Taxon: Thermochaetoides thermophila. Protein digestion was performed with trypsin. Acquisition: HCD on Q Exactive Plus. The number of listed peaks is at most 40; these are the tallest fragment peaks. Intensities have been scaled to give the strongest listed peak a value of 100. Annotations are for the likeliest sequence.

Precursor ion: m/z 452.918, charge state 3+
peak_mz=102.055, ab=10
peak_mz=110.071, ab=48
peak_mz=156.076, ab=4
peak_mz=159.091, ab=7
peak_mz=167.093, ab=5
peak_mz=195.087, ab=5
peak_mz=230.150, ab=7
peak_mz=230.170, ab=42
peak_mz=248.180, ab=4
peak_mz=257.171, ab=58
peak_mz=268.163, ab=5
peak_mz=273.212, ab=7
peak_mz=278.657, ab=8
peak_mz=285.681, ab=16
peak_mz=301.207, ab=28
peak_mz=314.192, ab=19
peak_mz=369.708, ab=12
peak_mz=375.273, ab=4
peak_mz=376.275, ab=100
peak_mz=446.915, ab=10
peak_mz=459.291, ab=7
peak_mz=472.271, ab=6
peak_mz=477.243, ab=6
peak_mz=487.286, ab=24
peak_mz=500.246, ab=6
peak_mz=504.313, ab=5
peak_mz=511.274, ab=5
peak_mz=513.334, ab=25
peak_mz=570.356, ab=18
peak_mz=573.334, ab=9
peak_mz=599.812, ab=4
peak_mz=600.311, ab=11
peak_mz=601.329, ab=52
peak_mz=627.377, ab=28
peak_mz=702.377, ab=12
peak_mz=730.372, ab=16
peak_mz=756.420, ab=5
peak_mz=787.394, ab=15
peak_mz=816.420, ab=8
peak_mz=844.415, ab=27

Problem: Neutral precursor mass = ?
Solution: Using (m/z − 1.00728) × 3, the mass is 1355.732 Da.

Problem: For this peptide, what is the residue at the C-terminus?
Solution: Residue: lysine (K).

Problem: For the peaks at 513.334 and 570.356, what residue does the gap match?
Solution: Peak-to-peak difference 57.022; matches glycine (G), residue mass 57.021.

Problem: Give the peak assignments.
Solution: y1 +K[TMT6plex] 376.275 | y2 +H 513.334 | y2(2+) 257.171 | y3 +G 570.356 | y3(2+) 285.681 | y4 +G 627.377 | y4(2+) 314.192 | y5 +E 756.420 | b1 +[TMT6plex]-A 301.207 | b2 +W 487.286 | b3 +N 601.329 | b4 +E 730.372 | b5 +G 787.394 | b6 +G 844.415 | y5-18(2+) 369.708 | a1 273.212 | a2 459.291 | a3 573.334 | a4 702.377 | a6 816.420 | prec-18(3+) 446.915 | internal GH-28 167.093 | internal GH 195.087 | E immonium 102.055 | H immonium 110.071 | W immonium 159.091 | cleaved tag 230.170

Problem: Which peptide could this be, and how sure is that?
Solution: [TMT6plex]-AWNEGGHK[TMT6plex]
Conf.: secure